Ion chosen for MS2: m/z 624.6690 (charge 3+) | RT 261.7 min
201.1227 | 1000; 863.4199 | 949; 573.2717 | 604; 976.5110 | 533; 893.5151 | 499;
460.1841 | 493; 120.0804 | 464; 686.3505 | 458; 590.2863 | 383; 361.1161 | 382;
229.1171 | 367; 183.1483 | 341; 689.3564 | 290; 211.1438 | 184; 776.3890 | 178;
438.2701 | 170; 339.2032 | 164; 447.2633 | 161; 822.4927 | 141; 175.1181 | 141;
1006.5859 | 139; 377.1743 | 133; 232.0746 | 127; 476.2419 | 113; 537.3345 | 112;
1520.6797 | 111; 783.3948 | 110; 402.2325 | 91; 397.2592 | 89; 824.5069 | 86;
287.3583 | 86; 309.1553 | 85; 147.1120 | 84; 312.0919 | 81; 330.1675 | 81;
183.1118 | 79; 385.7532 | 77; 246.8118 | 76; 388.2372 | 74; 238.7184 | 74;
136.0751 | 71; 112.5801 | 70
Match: C(+57.02)AEVIIPLLSSVNVSDR - firm
Formula: C80H138N22O27S
Mass error: +1.6 ppm
Explained intensity: 69%
Source protein: Serine/threonine-protein phosphatase 6 regulatory ankyrin repeat subunit B (ANKRD44, Q8N8A2)
Organism: Homo sapiens
Observed mass: 1870.985 Da
Order taken from the database: C1-A2, S15-D16
Ions assigned:
201.1227 | 1000 <internal LS>; 863.4199 | 949 <y_8+>; 573.2717 | 604 <b_5+>; 976.5110 | 533 <y_9+>; 893.5151 | 499 <?>;
460.1841 | 493 <b_4+>; 120.0804 | 464 <?>; 686.3505 | 458 <b_6+>; 590.2863 | 383 <y_5+>; 361.1161 | 382 <b_3+>;
229.1171 | 367 <internal EV>; 183.1483 | 341 <internal IP-CO>; 689.3564 | 290 <y_6+>; 211.1438 | 184 <internal IP>; 776.3890 | 178 <y_7+>;
438.2701 | 170 <?>; 339.2032 | 164 <?>; 447.2633 | 161 <?>; 822.4927 | 141 <?>; 175.1181 | 141 <y_1+>;
1006.5859 | 139 <?>; 377.1743 | 133 <y_3+>; 232.0746 | 127 <b_2+>; 476.2419 | 113 <y_4+>; 537.3345 | 112 <?>;
1520.6797 | 111 <?>; 783.3948 | 110 <b_7+>; 402.2325 | 91 <?>; 397.2592 | 89 <?>; 824.5069 | 86 <?>;
287.3583 | 86 <?>; 309.1553 | 85 <?>; 147.1120 | 84 <?>; 312.0919 | 81 <?>; 330.1675 | 81 <?>;
183.1118 | 79 <internal LS-H2O>; 385.7532 | 77 <?>; 246.8118 | 76 <?>; 388.2372 | 74 <?>; 238.7184 | 74 <?>;
136.0751 | 71 <?>; 112.5801 | 70 <?>

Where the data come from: Sample species: Homo sapiens. The sample: fraction: 08. The digestion used trypsin. Fragmentation | HCD.